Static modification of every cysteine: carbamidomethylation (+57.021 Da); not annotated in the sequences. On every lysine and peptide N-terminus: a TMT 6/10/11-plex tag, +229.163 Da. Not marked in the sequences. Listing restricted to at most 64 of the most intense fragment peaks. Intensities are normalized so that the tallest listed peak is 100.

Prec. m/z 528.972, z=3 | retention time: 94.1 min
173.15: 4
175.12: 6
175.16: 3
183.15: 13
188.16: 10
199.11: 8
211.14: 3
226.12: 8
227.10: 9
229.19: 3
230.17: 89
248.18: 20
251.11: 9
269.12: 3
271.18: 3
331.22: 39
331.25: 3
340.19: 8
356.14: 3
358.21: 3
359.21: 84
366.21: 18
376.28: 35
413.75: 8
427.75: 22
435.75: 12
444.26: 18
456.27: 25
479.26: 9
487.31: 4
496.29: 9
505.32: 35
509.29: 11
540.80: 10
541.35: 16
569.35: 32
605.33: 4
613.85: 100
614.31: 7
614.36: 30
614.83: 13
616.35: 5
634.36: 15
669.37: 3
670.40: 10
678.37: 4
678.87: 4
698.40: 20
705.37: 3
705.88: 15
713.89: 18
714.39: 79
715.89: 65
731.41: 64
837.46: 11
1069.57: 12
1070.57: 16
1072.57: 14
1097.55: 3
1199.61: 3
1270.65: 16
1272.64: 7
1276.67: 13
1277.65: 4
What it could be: {"EPIERPEEK": "99%"}
PTMs: only the fixed ones
Matched intensity: 69%
Bonds covered: 8 of 8
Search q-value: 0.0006
Species: Homo sapiens
Peak identities: y1 376.28, y2 505.32, y3 634.36, y4 731.41, y4^2 366.21, y5^2 444.26, y8^2 613.85, b1 359.21, b2 456.27, b3 569.35, b4 698.40, b5^2 427.75, b7^2 540.80, y2-H2O 487.31, y3-H2O 616.35, y4-NH3 714.39, y5-NH3^2 435.75, y8-NH3^2 605.33, b5-NH3 837.46, a1 331.22, a3 541.35, a4 670.40, int(PI-CO) 183.15, int(PE-CO) 199.11, int(PI) 211.14, int(PE) 227.10, int(PIE) 340.19, int(PEE) 356.14, int(PIER) 496.29, whole tag 230.17

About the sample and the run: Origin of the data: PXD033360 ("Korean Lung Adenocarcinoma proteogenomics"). Species: Homo sapiens. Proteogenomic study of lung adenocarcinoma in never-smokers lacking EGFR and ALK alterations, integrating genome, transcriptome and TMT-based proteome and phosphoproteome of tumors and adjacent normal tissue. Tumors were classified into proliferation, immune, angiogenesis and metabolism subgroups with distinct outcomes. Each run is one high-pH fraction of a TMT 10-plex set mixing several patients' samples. The sample: material: lung tissue; clinical group: never-smoker lung adenocarcinoma without EGFR or ALK alteration; extract: tryptic peptides, high-pH reversed-phase fraction, global proteome; fraction: 14. Proteins were subjected to digestion with trypsin. Fragmentation by HCD; spectra measured on Q Exactive.